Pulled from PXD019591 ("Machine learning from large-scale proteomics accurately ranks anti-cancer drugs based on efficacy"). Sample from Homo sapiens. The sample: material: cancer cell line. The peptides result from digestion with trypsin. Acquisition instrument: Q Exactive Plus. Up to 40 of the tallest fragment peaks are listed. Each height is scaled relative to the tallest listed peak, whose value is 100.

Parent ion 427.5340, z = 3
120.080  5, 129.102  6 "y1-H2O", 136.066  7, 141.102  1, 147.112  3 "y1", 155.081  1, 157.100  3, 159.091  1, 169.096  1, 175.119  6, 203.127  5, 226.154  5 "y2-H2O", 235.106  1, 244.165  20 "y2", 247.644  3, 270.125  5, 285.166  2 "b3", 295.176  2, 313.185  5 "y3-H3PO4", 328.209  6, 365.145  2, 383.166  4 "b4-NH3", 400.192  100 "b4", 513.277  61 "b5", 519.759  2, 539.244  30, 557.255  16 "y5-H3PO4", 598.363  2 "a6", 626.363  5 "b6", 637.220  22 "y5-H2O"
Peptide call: RAGDLLEDS(ph)PK, almost certain, 99%
Elemental formula: C50H86N15O22P; Monoisotopic mass: 1279.5809 Da; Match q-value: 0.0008; Neutral mass: 1279.580 Da; Residues the ladder does not order: R1-G3, E7-S9